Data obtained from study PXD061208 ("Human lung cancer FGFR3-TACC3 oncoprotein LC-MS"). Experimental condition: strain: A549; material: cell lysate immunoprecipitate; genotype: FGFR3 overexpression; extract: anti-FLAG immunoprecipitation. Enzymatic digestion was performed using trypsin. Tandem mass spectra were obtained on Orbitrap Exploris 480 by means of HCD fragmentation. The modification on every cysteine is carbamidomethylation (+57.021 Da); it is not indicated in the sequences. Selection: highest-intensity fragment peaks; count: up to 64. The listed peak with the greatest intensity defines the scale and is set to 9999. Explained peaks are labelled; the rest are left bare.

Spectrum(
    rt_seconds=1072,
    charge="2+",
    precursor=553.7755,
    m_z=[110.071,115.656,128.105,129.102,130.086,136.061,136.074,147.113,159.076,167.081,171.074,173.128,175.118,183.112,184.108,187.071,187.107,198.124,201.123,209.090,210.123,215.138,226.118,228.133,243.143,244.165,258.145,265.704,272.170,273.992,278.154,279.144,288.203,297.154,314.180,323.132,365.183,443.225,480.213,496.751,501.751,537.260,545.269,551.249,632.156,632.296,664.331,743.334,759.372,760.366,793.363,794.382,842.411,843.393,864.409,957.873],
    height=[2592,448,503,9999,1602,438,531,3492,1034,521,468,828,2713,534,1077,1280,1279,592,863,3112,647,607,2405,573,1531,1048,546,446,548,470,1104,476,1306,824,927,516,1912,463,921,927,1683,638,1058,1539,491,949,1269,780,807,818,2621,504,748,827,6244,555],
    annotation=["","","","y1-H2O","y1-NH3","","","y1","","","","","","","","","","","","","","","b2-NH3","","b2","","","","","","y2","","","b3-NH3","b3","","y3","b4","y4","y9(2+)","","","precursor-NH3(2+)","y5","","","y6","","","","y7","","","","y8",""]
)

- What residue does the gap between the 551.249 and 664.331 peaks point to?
  The observed gap, 113.082, agrees with the residue mass of leucine or isoleucine (L/I), 113.084.

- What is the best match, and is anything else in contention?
  NKAELADSMK, probability 99%